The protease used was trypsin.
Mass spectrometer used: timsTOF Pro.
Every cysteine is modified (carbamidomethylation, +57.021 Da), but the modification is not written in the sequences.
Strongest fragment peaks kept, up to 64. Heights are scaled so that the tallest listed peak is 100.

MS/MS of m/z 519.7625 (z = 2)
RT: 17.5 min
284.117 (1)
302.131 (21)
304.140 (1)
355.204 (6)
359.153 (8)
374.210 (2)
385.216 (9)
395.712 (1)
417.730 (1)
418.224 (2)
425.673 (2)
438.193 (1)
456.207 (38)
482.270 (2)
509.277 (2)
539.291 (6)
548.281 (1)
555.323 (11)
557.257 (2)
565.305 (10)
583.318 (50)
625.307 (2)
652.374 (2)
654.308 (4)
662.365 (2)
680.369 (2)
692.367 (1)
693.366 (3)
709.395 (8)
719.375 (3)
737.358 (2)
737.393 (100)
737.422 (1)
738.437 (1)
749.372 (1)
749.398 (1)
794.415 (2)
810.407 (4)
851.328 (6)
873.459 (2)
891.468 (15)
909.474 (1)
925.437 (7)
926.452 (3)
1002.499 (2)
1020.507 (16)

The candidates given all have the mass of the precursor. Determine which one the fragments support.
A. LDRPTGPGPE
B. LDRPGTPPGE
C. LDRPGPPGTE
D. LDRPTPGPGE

D, i.e. LDRPTPGPGE. Ion types: b and y; matched: 12 for A, 11 for B, 9 for C and 14 for D.

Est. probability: 0.99
Assigned peaks:
ion	m/z
y3	302.131
y4	359.153
b3	385.216
b8 2+	417.730
y5-H2O	438.193
y5	456.207
b4	482.270
a5	555.323
y6	557.257
b5-H2O	565.305
b5	583.318
a6	652.374
y7	654.308
b6-H2O	662.365
b6	680.369
a7	709.395
b7-H2O	719.375
b7	737.393
y8	810.407
b9-H2O	873.459
b9	891.468
y9	925.437